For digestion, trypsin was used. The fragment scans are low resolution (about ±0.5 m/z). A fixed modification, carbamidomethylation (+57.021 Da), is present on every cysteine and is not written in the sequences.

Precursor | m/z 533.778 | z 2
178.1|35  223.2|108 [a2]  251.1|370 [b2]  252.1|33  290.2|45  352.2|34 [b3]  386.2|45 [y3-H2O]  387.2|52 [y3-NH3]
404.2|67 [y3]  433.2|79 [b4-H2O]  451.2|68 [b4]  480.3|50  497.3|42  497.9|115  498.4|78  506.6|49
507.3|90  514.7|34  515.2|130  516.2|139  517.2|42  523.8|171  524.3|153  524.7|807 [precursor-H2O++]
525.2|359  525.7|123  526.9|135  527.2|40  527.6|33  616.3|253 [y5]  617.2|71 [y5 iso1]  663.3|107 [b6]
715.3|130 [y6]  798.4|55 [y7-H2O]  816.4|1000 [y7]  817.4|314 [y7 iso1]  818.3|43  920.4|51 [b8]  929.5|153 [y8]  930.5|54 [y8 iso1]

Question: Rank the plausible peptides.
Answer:
  HLTVPDQEK, 0.99

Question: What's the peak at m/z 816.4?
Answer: At m/z 816.4: y7, corresponding to the last 7 residues (TVPDQEK), charge 1+.

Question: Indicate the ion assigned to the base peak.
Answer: At m/z 816.4 the ion is y7, which denotes the last 7 residues (TVPDQEK), charge 1+.

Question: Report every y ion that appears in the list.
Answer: y3, y5, y6, y7 and y8.

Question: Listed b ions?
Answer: b2, b3, b4, b6 and b8.